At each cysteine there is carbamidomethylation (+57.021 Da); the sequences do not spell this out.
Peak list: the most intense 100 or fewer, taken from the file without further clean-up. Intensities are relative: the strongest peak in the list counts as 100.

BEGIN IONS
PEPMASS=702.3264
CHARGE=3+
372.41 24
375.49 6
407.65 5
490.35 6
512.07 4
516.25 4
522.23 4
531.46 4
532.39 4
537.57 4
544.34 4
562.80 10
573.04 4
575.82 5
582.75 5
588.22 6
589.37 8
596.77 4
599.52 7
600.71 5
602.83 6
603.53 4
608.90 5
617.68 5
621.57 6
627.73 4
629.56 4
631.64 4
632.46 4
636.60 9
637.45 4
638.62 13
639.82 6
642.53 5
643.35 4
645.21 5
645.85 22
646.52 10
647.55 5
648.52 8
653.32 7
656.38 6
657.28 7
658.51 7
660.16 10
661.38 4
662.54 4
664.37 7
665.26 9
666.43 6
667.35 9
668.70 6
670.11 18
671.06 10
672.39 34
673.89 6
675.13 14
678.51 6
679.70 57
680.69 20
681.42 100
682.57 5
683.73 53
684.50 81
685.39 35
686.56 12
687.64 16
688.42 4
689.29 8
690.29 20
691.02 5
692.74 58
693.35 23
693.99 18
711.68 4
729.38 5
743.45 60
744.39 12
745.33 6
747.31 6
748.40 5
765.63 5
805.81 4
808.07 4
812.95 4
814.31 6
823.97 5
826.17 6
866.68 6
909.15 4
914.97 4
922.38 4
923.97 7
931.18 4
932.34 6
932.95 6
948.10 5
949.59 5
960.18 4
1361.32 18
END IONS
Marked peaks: 516.25 y5; 645.85 y17(2+); 672.39 b16-18(2+) or y18-18(2+); 681.42 y18(2+) or b16(2+)
Candidate: RSEP(ox)GGK(ox)AGSGGSGSGGGGGAGP(ox)QK (prob. 45%); alternatively something unlisted (prob. 55%)

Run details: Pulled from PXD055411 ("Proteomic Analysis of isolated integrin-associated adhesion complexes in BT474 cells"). The sample comes from Homo sapiens. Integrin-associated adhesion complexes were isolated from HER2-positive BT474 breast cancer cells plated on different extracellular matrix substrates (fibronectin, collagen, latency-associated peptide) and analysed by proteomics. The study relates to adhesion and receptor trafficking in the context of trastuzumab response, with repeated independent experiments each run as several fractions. Sample conditions: strain: BT474; material: isolated integrin-associated adhesion complexes. The data come from LTQ FT. Fragment tolerance: 0.5 m/z.